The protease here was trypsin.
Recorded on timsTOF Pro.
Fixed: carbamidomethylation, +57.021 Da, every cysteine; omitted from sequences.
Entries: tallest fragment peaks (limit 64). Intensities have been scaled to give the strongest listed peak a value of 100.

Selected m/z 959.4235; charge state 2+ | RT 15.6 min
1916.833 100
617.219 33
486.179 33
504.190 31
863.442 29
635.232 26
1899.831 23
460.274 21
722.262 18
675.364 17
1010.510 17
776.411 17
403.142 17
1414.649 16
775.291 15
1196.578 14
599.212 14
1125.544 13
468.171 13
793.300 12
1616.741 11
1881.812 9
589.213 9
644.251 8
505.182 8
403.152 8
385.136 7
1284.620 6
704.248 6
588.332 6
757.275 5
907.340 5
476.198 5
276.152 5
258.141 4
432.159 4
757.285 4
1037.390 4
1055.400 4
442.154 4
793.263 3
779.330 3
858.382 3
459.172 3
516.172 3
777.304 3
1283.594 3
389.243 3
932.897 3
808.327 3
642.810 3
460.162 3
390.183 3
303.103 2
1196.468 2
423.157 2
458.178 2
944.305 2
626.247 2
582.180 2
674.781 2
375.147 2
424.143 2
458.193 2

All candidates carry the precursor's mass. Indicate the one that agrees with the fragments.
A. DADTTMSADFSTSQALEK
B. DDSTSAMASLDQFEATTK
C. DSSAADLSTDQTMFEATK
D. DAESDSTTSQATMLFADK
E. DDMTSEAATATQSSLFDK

The answer is A. In terms of matched b and y ions, the counts are 18 for A, 0 for B, 1 for C, 1 for D and 0 for E.

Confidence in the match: very high
Peak annotations: 258.141 y2-H2O | 276.152 y2 | 375.147 a4 | 385.136 b4-H2O | 403.142 b4 | 460.274 y4 | 476.198 a5 | 486.179 b5-H2O | 504.190 b5 | 588.332 y5 | 617.219 b6-H2O | 635.232 b6 | 675.364 y6 | 704.248 b7-H2O | 722.262 b7 | 775.291 b8-H2O | 776.411 y7 | 793.300 b8 | 863.442 y8 | 1010.510 y9 | 1037.390 b10-H2O | 1055.400 b10 | 1125.544 y10 | 1196.578 y11 | 1283.594 y12 | 1414.649 y13 | 1616.741 y15